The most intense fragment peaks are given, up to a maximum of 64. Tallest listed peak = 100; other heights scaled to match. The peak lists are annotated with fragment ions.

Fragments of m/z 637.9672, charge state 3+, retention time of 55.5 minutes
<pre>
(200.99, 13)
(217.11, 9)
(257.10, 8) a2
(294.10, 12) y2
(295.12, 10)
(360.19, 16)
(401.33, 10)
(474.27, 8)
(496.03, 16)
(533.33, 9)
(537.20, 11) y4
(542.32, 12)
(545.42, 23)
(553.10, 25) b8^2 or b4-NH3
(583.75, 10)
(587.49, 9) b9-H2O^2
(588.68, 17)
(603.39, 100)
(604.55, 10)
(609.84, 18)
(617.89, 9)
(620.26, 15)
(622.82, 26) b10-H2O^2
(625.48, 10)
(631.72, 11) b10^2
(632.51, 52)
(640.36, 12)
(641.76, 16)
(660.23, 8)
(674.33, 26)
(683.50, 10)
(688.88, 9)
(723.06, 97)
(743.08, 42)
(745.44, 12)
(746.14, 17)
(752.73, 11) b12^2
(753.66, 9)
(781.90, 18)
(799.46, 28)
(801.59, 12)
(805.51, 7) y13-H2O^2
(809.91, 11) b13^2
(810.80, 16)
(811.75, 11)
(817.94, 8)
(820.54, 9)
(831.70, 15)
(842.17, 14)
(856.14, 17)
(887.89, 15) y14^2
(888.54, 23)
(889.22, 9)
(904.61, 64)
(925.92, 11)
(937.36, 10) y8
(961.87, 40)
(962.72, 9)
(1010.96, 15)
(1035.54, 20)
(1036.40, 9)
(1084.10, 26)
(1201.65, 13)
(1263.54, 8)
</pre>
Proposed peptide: HFEREEFESALENFK (high, 98%)
Mods: none; Precursor error: -0.1 ppm; Observed mass: 1910.880 Da; Order not fixed by the main ion series: F2-F7, E8-A10, F14-K15

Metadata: The material is from Arabidopsis thaliana. Digestion of the proteins employed trypsin. Tandem mass spectra were obtained on Orbitrap Fusion by means of HCD fragmentation. Expect fragment mass errors of up to 0.5 m/z.